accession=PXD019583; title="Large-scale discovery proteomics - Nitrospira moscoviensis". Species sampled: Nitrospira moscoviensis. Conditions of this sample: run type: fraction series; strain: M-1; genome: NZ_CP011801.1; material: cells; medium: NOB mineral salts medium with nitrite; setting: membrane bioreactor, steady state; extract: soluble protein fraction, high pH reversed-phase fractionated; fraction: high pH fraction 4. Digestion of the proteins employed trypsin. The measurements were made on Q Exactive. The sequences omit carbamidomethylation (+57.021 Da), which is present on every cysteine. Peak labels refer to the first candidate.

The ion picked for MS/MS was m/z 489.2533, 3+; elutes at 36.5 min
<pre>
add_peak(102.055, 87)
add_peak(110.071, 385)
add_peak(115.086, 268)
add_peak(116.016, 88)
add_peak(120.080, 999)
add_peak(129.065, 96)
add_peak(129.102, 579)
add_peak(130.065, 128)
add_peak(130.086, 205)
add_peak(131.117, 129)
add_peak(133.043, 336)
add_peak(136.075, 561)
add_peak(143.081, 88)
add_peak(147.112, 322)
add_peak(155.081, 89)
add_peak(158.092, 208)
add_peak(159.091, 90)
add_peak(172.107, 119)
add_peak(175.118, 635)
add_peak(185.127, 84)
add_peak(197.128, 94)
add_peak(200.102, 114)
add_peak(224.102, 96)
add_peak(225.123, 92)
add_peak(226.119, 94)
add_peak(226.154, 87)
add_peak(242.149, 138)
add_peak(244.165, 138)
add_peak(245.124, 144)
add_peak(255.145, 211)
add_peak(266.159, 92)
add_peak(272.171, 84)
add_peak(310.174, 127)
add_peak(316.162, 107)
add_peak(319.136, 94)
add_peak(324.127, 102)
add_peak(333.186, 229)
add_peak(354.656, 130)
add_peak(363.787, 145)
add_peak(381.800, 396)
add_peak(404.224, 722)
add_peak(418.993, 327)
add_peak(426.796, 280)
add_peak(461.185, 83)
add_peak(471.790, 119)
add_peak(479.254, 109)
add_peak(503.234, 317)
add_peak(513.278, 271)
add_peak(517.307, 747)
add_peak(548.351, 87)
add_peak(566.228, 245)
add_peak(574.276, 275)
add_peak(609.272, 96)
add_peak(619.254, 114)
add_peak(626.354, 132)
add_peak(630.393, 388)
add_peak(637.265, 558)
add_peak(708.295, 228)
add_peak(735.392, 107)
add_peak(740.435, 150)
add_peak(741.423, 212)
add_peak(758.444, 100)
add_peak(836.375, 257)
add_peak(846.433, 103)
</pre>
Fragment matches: 175.12 [y(1) +R] | 333.19 [y(3) +AS] | 404.22 [y(4) +A] | 517.31 [y(5) +L] | 630.39 [y(6) +L] | 758.44 [y(7) +Q] | 324.13 [b(3) +EGH] | 566.23 [b(7)] | 637.27 [b(8) +A] | 319.14 [b(8)²⁺] | 708.30 [b(9) +A] | 354.66 [b(9)²⁺] | 836.38 [b(10) +Q] | 158.09 [y(1)-NH3] | 245.12 [y(2)-NH3] | 316.16 [y(3)-NH3] | 740.44 [y(7)-H2O] | 741.42 [y(7)-NH3] | 619.25 [b(8)-H2O] | 102.06 [a(1)] | 609.27 [a(8)] | 115.09 [internal-AA-CO] | 129.07 [internal-GA] | 143.08 [internal-AA] | 172.11 [internal-AQ-CO] | 185.13 [internal-LA] | 200.10 [internal-AQ] | 242.15 [internal-QL] | 110.07 [immonium H]
Best hit: EGHGGGAAAQLLAASR [confident, 99%]
Mods: none
Chemical formula: C60H100N22O21
Monoisotopic mass: 1464.7433 Da
Error: -3.6 ppm
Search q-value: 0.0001
Species: Nitrospira moscoviensis